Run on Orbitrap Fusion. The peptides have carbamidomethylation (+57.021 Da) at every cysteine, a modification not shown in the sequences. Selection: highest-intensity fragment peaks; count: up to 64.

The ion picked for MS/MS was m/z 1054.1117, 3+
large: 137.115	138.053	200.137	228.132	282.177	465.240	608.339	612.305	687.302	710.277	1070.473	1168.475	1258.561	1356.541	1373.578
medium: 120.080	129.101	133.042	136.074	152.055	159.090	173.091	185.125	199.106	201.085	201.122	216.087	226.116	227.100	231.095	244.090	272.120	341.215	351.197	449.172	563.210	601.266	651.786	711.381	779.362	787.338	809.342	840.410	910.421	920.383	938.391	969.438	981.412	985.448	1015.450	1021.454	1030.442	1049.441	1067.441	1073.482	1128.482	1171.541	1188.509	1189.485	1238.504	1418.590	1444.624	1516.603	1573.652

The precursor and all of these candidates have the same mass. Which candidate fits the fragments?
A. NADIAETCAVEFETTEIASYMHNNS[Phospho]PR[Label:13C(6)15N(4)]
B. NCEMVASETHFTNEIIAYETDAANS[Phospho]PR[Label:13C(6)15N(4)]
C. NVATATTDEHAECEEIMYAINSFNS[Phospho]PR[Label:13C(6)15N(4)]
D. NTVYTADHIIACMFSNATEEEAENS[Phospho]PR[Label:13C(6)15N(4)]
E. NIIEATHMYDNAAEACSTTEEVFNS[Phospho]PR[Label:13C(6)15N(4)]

Choice E, NIIEATHMYDNAAEACSTTEEVFNS[Phospho]PR[Label:13C(6)15N(4)]. Ion matches (b and y): 6 for A, 5 for B, 7 for C, 7 for D and 22 for E.

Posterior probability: 0.99
Assignments:
y2: 282.177
a2: 200.137
y5-H3PO4: 612.305
b2: 228.132
y5: 710.277
b12^2: 687.302
y9-H3PO4: 1070.473
y9: 1168.475
b12: 1373.578
y11-H3PO4: 1258.561
y11: 1356.541
y4-H3PO4: 465.240
y7: 938.391
y8-H3PO4: 969.438
int. EA: 201.085
b9: 1073.482
y7-H2O: 920.383
y3-H3PO4: 351.197
b10: 1188.509
y12-H3PO4: 1418.590
y6: 809.342
y7-H3PO4: 840.410
immonium Y: 136.074
y3: 449.172
b13: 1444.624
p-H3PO4^3: 1021.454
immonium F: 120.080
y4: 563.210
int. AAE: 272.120
b3: 341.215
int. TE: 231.095
y3-H2O^2: 216.087
y6-H3PO4: 711.381
b14^2: 787.338
y8: 1067.441
b11^2: 651.786
b14: 1573.652
y12: 1516.603
b8: 910.421
immonium C(cam): 133.042
y1: 185.125
y10-H3PO4: 1171.541
y8-H2O: 1049.441
int. AT: 173.091